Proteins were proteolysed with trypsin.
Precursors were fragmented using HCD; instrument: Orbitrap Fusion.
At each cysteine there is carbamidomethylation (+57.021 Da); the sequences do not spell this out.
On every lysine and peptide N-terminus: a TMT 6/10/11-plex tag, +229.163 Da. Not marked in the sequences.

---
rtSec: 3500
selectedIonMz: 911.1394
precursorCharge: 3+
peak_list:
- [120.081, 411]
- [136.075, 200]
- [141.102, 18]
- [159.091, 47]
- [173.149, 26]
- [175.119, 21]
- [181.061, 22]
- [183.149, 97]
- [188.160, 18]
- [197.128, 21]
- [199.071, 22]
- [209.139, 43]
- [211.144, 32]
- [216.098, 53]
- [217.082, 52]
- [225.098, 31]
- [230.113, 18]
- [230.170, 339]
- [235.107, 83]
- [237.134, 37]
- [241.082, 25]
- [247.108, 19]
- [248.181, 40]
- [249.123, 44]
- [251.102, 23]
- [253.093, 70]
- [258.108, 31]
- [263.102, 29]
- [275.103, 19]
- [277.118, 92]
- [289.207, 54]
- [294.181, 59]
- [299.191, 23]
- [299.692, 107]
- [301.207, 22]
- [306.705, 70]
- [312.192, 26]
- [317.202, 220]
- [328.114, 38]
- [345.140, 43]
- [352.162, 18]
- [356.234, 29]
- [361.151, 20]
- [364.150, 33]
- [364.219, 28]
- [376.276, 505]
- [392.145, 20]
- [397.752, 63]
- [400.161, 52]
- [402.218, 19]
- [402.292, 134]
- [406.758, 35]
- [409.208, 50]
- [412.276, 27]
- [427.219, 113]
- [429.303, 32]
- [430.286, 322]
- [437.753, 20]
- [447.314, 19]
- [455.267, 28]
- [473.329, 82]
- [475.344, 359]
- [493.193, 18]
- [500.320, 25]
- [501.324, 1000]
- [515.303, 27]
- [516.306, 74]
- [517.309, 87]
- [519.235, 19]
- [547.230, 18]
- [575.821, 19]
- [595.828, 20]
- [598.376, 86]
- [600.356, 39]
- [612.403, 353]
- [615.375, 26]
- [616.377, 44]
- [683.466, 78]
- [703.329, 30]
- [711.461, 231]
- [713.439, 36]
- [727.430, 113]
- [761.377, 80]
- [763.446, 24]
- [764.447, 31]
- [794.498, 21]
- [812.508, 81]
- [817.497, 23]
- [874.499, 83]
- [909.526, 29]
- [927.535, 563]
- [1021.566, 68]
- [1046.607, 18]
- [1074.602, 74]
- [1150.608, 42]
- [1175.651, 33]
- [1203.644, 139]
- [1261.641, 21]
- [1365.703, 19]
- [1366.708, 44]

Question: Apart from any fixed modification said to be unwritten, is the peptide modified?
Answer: Negative.

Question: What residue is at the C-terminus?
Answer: Lysine [K].

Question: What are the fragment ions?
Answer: 376.276 -> y1, 475.344 -> y2, 612.403 -> y3, 306.705 -> y3 2+, 727.430 -> y4, 364.219 -> y4 2+, 874.499 -> y5, 437.753 -> y5 2+, 1021.566 -> y6, 1150.608 -> y7, 1365.703 -> y9, 317.202 -> b1, 430.286 -> b2, 501.324 -> b3, 598.376 -> b4, 711.461 -> b5, 812.508 -> b6, 927.535 -> b7, 1074.602 -> b8, 1203.644 -> b9, 1366.708 -> b10, 1261.641 -> y8-NH3, 412.276 -> b2-H2O, 794.498 -> b6-H2O, 909.526 -> b7-H2O, 289.207 -> a1, 402.292 -> a2, 473.329 -> a3, 683.466 -> a5, 1046.607 -> a8, 1175.651 -> a9, 183.149 -> internal PI-CO, 199.071 -> internal TD-H2O, 209.139 -> internal HV-CO, 211.144 -> internal PI, 216.098 -> internal SQ, 217.082 -> internal TD, 225.098 -> internal DH-CO, 230.113 -> internal QE-CO, 235.107 -> internal DF-CO, 237.134 -> internal HV, 249.123 -> internal FE-CO, 251.102 -> internal YS, 253.093 -> internal DH, 258.108 -> internal QE, 263.102 -> internal DF, 277.118 -> internal FE, 294.181 -> internal PIT-H2O, 312.192 -> internal PIT, 345.140 -> internal SQE, 352.162 -> internal DHV, 364.150 -> internal TDF, 392.145 -> internal DFE, 400.161 -> internal FDH, 427.219 -> internal PITD, 493.193 -> internal TDFE, 547.230 -> internal FFDH, 703.329 -> internal PITDFE, 120.081 -> immonium F, 136.075 -> immonium Y, 230.170 -> intact tag

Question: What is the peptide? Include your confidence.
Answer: SIAPITDFEYSQEFFDHVK
Estimated probability: 0.99
Alternative assignments: none found

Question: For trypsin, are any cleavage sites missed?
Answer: The peptide contains none.